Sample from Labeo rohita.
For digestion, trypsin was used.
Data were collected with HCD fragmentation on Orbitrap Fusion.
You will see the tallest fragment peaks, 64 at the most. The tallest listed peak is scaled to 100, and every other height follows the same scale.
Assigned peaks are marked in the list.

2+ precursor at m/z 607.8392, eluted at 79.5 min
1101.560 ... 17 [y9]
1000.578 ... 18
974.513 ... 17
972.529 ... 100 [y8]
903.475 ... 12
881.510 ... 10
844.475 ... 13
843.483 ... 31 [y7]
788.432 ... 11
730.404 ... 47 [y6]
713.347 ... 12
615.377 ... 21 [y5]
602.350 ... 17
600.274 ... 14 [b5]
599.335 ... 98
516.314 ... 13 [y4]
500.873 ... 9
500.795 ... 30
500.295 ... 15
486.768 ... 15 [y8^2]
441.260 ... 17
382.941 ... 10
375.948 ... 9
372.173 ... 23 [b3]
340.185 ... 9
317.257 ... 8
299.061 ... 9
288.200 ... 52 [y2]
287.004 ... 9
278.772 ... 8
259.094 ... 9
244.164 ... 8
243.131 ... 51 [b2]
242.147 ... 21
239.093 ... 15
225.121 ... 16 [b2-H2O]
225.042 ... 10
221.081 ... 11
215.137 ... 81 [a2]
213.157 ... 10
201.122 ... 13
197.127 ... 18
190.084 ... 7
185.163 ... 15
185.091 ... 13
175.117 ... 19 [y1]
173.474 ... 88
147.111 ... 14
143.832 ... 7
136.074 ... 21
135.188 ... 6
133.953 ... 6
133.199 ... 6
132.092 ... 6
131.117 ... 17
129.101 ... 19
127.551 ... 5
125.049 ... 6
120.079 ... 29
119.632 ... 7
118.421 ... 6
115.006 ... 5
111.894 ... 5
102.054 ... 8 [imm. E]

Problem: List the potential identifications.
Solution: LEEIDVLDIR (confidence 90%)

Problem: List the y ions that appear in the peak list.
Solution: y1, y2, y4, y5, y6, y7, y8 and y9.

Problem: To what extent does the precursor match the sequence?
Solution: theoretical_mz=607.8350; error=+6.9 ppm.

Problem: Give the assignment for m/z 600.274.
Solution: Ion: b5. m/z: 600.274. Corresponds to the first 5 residues (LEEID), charge 1+.